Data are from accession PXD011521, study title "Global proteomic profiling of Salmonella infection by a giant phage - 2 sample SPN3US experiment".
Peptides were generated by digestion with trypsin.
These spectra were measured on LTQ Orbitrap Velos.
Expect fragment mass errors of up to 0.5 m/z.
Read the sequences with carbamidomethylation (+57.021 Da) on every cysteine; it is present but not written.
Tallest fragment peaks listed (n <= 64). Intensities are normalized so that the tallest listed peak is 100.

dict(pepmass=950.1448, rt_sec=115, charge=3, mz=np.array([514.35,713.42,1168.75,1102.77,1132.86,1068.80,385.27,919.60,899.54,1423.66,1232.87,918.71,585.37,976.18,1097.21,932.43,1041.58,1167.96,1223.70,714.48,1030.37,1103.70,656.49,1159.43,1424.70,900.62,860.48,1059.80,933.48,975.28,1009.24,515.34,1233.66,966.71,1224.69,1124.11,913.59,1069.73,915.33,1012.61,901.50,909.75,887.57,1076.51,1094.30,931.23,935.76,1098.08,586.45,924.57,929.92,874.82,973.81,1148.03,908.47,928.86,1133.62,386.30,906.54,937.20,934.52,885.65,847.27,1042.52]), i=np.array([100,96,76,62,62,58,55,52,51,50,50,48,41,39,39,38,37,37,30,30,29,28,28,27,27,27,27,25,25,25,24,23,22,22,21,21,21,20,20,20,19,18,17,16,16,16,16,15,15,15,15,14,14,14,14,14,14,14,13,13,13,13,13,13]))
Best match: LNM(ox)GPEFLSAFTVGDQLLWGAAEPLR, probability 0.90
Formula: C130H198N32O38S
Monoisotopic mass: 2847.4266 Da
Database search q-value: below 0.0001
Ions assigned:
385.27: y3
386.30: y3 13C
514.35: y4
515.34: y4 13C
585.37: y5
586.45: y5 13C
656.49: y6
713.42: y7
714.48: y7 13C
899.54: y8
900.62: y8 13C
913.59: y17-H2O(2+)
1012.61: y9
1059.80: b19-H2O(2+)
1068.80: b19(2+)
1076.51: b10
1097.21: b20(2+)
1132.86: b21(2+)
1167.96: b22(2+)
1223.70: b11 or b23-H2O(2+)
1232.87: b23(2+)
1423.66: b13
1424.70: b13 13C